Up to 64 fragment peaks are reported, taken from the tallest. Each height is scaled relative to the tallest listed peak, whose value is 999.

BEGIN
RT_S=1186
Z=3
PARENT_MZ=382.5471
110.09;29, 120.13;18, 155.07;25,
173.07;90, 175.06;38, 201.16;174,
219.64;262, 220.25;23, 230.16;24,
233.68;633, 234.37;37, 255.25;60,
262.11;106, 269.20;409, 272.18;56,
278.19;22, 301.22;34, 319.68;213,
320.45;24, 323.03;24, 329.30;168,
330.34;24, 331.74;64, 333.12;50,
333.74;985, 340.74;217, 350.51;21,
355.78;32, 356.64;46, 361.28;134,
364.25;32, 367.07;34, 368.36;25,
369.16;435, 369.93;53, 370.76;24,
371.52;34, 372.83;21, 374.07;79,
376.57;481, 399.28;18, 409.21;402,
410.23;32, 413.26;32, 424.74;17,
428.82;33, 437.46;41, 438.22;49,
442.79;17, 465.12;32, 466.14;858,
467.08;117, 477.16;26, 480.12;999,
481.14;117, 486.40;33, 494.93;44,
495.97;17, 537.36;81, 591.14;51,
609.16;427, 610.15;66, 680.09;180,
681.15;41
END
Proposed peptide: [+229.1629]-VHAEAFSR
Conf.: probable
Also possible: [+229.1629]-SYTVGHPR [unlikely]
More than one sequence is compatible with the scan.
Modified residues: a TMT 6/10/11-plex tag on the N-terminus; Monoisotopic mass: 1144.6192 Da; Precursor error: +0.2 ppm; Precursor neutral mass: 1144.619 Da; Stretches of unproven order: none
Peak identities under the best match:
110.09  Imm-H
175.06  y1
233.68  b2 2+
262.11  y2
269.20  b3 2+
301.22  a1
329.30  b1
333.74  b4 2+
340.74  y6 2+
369.16  b5 2+
376.57  parent-H2O 3+
409.21  y3 or y7 2+
438.22  a2
466.14  b2
467.08  b2 M+1
480.12  y4
481.14  y4 M+1
537.36  b3
609.16  y5
610.15  y5 M+1
680.09  y6
681.15  y6 M+1

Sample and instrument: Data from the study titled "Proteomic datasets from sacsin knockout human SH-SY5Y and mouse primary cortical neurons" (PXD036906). The sample originates from Mus musculus. Protease: trypsin. The fragments were produced by CID. Fragment masses are of low resolution, good to about 0.5 m/z.